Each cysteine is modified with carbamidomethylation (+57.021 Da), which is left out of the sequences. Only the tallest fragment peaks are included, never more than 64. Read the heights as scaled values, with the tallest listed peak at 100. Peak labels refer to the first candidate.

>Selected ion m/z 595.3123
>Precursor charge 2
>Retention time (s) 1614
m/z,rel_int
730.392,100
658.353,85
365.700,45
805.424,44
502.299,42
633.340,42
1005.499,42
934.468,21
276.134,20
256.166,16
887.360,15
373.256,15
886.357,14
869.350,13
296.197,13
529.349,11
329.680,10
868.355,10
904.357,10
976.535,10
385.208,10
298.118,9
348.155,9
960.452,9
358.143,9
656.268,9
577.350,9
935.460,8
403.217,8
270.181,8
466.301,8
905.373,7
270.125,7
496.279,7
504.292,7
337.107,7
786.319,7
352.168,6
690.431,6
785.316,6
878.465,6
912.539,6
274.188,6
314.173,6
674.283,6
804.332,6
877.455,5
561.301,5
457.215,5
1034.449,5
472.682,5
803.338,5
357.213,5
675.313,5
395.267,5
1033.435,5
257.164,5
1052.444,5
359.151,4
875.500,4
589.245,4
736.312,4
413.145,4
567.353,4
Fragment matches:
m/z 256.166: b(3)+
m/z 314.173: LAE internal
m/z 329.680: y(6)++
m/z 348.155: AEF internal
m/z 357.213: a(4)+
m/z 385.208: b(4)+
m/z 403.217: y(7)++
m/z 561.301: y(5)+
m/z 658.353: y(6)+
m/z 805.424: y(7)+
m/z 934.468: y(8)+
m/z 1005.499: y(9)+
Likeliest peptide: ALAEFPSLDAR [confident]
Explained intensity: 31%
Bond coverage: 5 of 10
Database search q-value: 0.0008
Residues whose order the peaks leave open: A1-L2, S7-R11

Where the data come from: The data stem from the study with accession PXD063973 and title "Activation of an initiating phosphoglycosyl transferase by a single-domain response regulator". The material is from Myxococcus xanthus DK 1622. Conditions of this sample: strain: DK1622 background; material: cells. Proteins were digested with trypsin. Mass spectrometer: Orbitrap Exploris 480. Fragmentation method: HCD.